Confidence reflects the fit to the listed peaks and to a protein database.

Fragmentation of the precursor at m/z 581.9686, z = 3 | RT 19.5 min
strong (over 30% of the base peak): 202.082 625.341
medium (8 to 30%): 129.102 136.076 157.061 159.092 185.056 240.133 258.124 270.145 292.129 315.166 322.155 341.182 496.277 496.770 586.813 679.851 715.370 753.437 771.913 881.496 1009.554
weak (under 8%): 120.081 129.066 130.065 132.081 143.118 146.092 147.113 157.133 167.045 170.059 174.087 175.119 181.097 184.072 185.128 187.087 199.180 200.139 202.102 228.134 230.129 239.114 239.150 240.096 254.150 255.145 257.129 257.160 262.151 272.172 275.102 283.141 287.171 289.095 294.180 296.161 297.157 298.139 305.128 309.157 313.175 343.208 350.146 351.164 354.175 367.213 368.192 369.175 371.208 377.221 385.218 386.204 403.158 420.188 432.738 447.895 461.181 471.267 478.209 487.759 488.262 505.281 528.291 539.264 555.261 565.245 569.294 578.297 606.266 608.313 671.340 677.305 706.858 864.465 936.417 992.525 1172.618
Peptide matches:
1. SNLAWYQQKPGQAPR (very high, 99%)
Molecular formula: C78H118N24O22 | Calculated monoisotopic mass: 1742.8853 Da | Explained intensity: 75% | Backbone bonds with an ion: 13 of 14 | Measured neutral mass: 1742.884 Da | Peptide ends: one end was not made by the enzyme
Assignments: immonium Y at 136.076, internal LA-CO at 157.133, immonium W at 159.092, a2 at 174.087, y1 at 175.119, b2-H2O at 184.072, b2-NH3 at 185.056, internal LA at 185.128, internal NL-CO at 200.139, b2 at 202.082, internal NL at 228.134, internal AW-CO at 230.129, y2-NH3 at 255.145, internal QK at 257.160, internal AW at 258.124, y2 at 272.172, internal PGQ at 283.141, a3 at 287.171, internal YQ at 292.129, b3-H2O at 297.157, b3-NH3 at 298.139, y6++ at 313.175, b3 at 315.166, y3 at 343.208, internal PGQA at 354.175, b4-H2O at 368.192, b4-NH3 at 369.175, internal LAW at 371.208, y7++ at 377.221, internal QQK at 385.218, b4 at 386.204, internal YQQ at 420.188, y8-NH3++ at 432.738, y4 at 471.267, internal WYQ at 478.209, y9-NH3++ at 496.770, y9++ at 505.281, y5 at 528.291, b5-NH3 at 555.261, y10-NH3++ at 578.297, y10++ at 586.813, internal WYQQ at 606.266, y6-NH3 at 608.313, y6 at 625.341, y11-NH3++ at 671.340, y11++ at 679.851, y12-NH3++ at 706.858, y12++ at 715.370, y7 at 753.437, y13++ at 771.913, y8-NH3 at 864.465, y8 at 881.496, y9-NH3 at 992.525, y9 at 1009.554, y10 at 1172.618

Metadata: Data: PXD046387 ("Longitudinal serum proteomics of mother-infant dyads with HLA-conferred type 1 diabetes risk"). Organism of origin: Homo sapiens. Sample details: material: serum; clinical group: HLA-conferred type 1 diabetes risk; time: time of delivery. Protein cleavage by trypsin. Recorded with HCD fragmentation (instrument: Q Exactive HF).